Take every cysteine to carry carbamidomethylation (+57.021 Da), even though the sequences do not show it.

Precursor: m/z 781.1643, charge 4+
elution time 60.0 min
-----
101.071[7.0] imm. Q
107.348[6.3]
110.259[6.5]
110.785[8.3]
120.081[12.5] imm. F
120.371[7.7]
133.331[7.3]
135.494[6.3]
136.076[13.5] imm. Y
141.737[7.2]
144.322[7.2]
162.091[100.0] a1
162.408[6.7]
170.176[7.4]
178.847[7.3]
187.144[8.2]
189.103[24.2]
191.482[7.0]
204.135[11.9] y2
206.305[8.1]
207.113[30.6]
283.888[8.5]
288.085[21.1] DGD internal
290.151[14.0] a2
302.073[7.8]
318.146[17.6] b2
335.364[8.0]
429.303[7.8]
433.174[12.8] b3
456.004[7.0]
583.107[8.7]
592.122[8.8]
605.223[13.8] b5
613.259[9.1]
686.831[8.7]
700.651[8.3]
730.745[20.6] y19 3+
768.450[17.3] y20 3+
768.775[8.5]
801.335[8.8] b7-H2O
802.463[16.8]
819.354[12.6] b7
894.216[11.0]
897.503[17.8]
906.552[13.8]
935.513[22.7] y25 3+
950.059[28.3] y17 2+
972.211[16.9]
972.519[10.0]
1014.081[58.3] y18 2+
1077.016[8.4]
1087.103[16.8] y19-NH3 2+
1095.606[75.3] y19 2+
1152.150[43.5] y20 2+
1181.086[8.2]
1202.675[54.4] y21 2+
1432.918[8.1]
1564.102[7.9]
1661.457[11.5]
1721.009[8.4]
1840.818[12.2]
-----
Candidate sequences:
  (ac)-FQDGDLTLYQSNTILRHLGRTLGLYGK: highly likely, 90%
PTMs: acetylation on the N-terminus
Theoretical neutral mass: 3120.6356 Da
Precursor error: -2.4 ppm
Share of listed intensity explained: 59%
Backbone bonds with an ion: 9 of 26
Protein match: Glutathione S-transferase P (GSTP1, P09211)
Protein positions: 56-82
Neutral mass: 3120.628 Da
Order not shown by the fragments: F1-Q2, G4-D5, S11-Y25, G26-K27

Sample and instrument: The biological material was derived from Homo sapiens. Peptides were produced with trypsin as the protease. Method used for fragmentation: HCD.